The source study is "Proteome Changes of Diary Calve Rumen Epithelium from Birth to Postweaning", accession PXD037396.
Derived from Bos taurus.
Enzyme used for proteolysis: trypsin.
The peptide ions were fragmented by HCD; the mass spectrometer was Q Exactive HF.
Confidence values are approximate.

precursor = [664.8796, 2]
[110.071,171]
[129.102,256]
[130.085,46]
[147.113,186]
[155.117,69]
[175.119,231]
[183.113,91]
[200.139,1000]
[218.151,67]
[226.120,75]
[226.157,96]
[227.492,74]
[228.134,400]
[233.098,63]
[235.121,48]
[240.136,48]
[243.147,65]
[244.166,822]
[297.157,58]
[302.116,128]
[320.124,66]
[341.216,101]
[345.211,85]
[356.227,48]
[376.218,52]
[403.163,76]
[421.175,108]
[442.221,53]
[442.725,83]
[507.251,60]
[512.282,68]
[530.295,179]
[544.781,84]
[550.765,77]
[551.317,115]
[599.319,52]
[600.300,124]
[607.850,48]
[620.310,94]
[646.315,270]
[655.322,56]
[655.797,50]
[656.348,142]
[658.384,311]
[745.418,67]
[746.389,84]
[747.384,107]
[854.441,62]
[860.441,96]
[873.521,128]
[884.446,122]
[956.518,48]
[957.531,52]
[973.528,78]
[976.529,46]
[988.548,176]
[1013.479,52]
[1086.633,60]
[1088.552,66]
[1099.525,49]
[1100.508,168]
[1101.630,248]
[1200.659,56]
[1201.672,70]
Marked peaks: no ion series assigned
Proposed sequence: unknown
Observed mass: 1327.745 Da